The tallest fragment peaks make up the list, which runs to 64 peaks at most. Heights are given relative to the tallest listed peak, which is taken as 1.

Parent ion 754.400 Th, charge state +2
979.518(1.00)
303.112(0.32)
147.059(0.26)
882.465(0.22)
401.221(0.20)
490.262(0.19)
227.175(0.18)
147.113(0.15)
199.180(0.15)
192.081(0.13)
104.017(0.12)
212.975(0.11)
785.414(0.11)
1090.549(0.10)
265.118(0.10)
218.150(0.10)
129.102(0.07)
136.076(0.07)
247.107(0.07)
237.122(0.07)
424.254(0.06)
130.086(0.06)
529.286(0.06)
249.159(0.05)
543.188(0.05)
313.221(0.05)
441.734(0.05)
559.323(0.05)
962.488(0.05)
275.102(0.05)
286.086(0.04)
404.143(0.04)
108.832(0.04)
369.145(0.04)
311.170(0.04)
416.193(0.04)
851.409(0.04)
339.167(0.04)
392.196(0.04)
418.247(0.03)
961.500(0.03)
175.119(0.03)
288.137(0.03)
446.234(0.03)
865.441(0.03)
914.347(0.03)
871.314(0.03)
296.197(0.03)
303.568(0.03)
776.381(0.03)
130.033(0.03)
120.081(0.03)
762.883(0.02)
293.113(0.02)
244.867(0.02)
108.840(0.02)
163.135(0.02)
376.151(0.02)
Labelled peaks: 147.113 [y1+ +K] | 446.234 [y4+ +QNG] | 559.323 [y5+ +I] | 785.414 [y7+ +PE] | 882.465 [y8+ +P] | 441.734 [y8++] | 979.518 [y9+ +P] | 490.262 [y9++] | 227.175 [b2+ +IL] | 401.221 [b3+ +C[Propionamide]] | 529.286 [b4+ +Q] | 129.102 [y1-H2O+] | 130.086 [y1-NH3+] | 865.441 [y8-NH3+] | 961.500 [y9-H2O+] | 962.488 [y9-NH3+] | 1090.549 [y10-NH3+] | 199.180 [a2+] | 288.137 [internal LC[Propionamide]] | 303.112 [internal C[Propionamide]Q] | 416.193 [internal LC[Propionamide]Q]
First choice: ILC[Propionamide]QPPPEIQNGK, secure
Modifications: propionamide on C3
Molecular formula: C66H110N18O20S
Intensity explained: 61%
Protein's organism: Bos taurus
Neutral mass: 1506.785 Da
Residues the ladder does not order: P7-E8, Q10-G12

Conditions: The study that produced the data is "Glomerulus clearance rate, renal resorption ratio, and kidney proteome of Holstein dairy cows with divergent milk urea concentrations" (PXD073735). Source organism: Bos taurus. Recorded for this sample: strain: German Holstein; material: kidney cortex and medulla; medium: total mixed ration, 15% crude protein. Digestion protease: trypsin. What were the spectra measured on? Q Exactive HF.